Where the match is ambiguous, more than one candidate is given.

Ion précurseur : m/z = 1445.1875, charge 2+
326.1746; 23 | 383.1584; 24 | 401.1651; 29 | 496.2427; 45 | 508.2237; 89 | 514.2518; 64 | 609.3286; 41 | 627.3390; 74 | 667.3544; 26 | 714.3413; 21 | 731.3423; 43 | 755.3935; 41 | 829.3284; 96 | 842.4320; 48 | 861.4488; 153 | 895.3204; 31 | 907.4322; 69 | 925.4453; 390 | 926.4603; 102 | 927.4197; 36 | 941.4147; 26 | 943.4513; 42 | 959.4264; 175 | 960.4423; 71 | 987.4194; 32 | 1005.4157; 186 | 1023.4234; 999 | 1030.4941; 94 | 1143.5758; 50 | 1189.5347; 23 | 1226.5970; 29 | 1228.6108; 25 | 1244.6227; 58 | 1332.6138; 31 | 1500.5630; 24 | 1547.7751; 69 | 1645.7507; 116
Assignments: {"383.1584": "b4-H2O+", "401.1651": "b4+", "496.2427": "b5-H2O+", "514.2518": "b5+", "609.3286": "b6-H2O+", "627.3390": "b6+", "731.3423": "y7-H3PO4+", "755.3935": "b7+", "829.3284": "y7+", "842.4320": "b8+", "925.4453": "y9-H3PO4+", "959.4264": "y9-CH4SO+", "1005.4157": "y9-H2O+", "1023.4234": "y9+", "1030.4941": "b10+", "1143.5758": "b11+", "1226.5970": "b12-H2O+", "1244.6227": "b12+", "1332.6138": "y12+", "1547.7751": "y15-H3PO4+", "1645.7507": "y15+"}
Peptide matches: {"EAEALLQSMGLTPESPIVPPPM(ox)S(ph)PSSK": "50%", "EAEALLQSMGLTPESPIVPPPM(ox)SPSS(ph)K": "20%", "EAEALLQSMGLTPESPIVPPPM(ox)SPS(ph)SK": "20%"}
Protein's organism: Homo sapiens
Observed mass: 2888.360 Da

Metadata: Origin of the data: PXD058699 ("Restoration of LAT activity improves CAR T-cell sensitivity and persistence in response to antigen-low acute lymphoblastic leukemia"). This sample is of Homo sapiens origin. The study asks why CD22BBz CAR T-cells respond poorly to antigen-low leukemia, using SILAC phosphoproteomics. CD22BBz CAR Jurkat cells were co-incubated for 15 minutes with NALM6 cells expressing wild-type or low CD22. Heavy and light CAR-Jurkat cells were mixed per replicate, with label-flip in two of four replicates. Peptides were produced with trypsin as the protease. Mass spectrometer: Q Exactive HF-X. Multiply charged fragments may be listed at their singly charged m/z, since the data were charge-deconvoluted.